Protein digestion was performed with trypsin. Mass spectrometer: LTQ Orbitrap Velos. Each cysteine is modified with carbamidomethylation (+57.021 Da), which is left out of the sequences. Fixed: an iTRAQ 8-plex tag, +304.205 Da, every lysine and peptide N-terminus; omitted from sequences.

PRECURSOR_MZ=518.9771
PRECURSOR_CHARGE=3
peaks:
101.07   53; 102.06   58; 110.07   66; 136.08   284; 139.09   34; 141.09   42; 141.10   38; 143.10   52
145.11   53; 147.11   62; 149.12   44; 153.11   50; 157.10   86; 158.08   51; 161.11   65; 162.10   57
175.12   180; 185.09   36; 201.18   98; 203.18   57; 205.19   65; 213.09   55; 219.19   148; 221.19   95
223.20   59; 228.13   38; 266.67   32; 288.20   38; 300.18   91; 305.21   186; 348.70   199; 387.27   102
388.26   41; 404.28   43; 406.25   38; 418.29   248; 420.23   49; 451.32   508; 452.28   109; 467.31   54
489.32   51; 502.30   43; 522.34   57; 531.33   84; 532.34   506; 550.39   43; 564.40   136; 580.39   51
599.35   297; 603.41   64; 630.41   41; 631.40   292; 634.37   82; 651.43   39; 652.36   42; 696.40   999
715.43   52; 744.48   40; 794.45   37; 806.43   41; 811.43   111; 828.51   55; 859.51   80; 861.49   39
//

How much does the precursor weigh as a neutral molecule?
Mass (neutral) 1553.909 Da, computed as (m/z − 1.00728) × 3.

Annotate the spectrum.
y1	175.12
y2	288.20
y3	387.27
y4	502.30
y5	599.35
y5 2+	300.18
y6	696.40
y6 2+	348.70
y7	811.43
b1	418.29
b2	532.34
b3	631.40
b4	744.48
b5	859.51
a3	603.41
internal-DP-CO	185.09
internal-DP	213.09

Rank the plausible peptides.
INVLDPPDVIR
Conf.: 99%
Other contenders: n/a

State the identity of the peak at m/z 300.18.
m/z 300.18 is identified as y5 2+, representing the last 5 residues (PDVIR), charge 2+.

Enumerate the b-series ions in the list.
b1, b2, b3, b4 and b5.

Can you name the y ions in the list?
y1, y2, y3, y4, y5, y6 and y7.